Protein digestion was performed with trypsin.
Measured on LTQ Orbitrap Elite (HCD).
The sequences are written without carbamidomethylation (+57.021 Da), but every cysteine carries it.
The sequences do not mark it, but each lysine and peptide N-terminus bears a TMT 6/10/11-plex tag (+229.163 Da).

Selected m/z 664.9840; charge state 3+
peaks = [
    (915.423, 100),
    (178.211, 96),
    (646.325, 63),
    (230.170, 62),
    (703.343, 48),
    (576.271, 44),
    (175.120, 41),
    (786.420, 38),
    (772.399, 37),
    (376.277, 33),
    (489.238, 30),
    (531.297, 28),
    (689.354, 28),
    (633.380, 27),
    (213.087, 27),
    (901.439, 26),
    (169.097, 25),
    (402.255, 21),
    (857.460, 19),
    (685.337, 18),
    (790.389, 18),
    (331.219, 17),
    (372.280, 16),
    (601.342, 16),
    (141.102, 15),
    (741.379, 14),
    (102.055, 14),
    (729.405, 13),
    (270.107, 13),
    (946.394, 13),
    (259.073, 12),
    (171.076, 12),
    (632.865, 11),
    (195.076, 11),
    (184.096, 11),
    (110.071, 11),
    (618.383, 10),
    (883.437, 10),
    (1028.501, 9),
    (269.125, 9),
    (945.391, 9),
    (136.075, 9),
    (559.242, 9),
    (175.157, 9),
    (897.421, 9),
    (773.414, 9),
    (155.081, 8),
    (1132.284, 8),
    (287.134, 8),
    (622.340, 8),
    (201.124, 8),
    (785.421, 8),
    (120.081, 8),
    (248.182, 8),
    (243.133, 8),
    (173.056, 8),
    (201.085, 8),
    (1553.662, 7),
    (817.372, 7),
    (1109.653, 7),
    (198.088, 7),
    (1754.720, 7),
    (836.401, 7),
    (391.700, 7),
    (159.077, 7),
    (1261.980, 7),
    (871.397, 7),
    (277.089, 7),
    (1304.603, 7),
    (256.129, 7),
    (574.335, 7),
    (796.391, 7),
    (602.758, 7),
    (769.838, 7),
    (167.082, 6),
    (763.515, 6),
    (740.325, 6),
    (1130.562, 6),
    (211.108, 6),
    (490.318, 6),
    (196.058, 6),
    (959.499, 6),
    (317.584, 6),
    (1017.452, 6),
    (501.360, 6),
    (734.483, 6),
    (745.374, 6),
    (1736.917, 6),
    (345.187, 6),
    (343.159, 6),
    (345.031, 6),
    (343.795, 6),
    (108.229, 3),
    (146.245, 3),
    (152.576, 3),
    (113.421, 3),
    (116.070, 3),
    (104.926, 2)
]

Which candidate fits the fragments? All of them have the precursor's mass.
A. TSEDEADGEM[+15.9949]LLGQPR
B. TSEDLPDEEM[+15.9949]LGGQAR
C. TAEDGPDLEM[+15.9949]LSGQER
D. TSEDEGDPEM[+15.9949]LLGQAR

Answer: C, TAEDGPDLEM[+15.9949]LSGQER.

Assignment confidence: 99%
Annotation: b7 915.42 | b4 646.33 | whole tag 230.17 | b5 703.34 | y5 576.27 | y1 175.12 | y7-CH4SO 772.40 | y4 489.24 | b3 531.30 | y6 689.35 | y8-CH4SO 901.44 | b2 402.26 | b5-H2O 685.34 | b1 331.22 | imm E 102.06 | DGP internal 270.11 | b8 1028.50 | y5-NH3 559.24 | b7-H2O 897.42 | y2-NH3 287.13 | y7 836.40 | b10 1304.60 | y6²⁺ 345.19